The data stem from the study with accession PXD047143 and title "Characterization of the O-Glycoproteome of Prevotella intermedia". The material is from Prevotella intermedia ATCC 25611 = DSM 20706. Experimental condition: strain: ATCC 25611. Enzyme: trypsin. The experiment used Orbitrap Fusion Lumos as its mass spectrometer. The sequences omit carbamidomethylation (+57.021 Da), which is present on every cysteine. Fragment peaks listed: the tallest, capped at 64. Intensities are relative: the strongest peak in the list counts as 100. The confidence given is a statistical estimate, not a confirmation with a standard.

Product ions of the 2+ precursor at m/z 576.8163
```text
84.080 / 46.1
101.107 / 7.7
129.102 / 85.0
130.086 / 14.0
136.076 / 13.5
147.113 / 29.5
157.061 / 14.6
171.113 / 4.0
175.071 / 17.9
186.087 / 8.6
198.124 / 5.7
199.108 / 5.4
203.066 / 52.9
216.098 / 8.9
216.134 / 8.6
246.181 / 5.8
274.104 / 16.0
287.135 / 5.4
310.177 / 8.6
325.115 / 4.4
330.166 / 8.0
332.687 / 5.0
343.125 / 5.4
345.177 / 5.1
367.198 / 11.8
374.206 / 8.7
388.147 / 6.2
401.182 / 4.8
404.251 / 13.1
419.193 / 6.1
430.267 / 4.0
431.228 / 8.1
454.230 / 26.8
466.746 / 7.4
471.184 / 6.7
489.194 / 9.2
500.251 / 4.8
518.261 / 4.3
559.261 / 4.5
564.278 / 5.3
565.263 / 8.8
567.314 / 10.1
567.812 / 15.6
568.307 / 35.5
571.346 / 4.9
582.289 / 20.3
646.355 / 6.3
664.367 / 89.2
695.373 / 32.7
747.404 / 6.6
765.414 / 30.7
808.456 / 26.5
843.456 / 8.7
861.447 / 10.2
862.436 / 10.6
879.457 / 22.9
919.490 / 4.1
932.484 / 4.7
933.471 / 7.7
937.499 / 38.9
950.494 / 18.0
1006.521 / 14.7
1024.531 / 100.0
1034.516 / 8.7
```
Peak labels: 147.113: y1 +K | 310.177: y2 +Y | 367.198: y3 +G | 454.230: y4 +S | 582.289: y5 +Q | 695.373: y6 +L | 808.456: y7 +L | 937.499: y8 +E | 1024.531: y9 +S | 216.134: b2 +KS | 345.177: b3 +E | 571.346: b5 +LL | 843.456: b8 +QSG | 1006.521: b9 +Y | 129.102: y1-18 | 130.086: y1-17 | 564.278: y5-18 | 565.263: y5-17 | 919.490: y8-18 | 198.124: b2-18 | 199.108: b2-17 | 101.107: a1 | 567.812: p-18^2 | 568.307: p-17^2 | 216.098: int QS | 330.166: int SEL | 84.080: imm. K-17 | 136.076: imm. Y
Potential peptides:
  KSELLQSGYK | firm
Elemental formula: C51H85N13O17; Monoisotopic mass: 1151.6186 Da; Share of listed intensity explained: 57%; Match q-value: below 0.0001; Residues whose order the peaks leave open: none
Likely also present: SDANTPYGTVK, 2+, precursor 576.78. Ions: 203.066: b2 | 246.181: y2 | 274.104: b3 | 388.147: b4 | 404.251: y4 | 489.194: b5 | 567.314: y5 | 664.367: y6 | 765.414: y7 | 879.457: y8 | 950.494: y9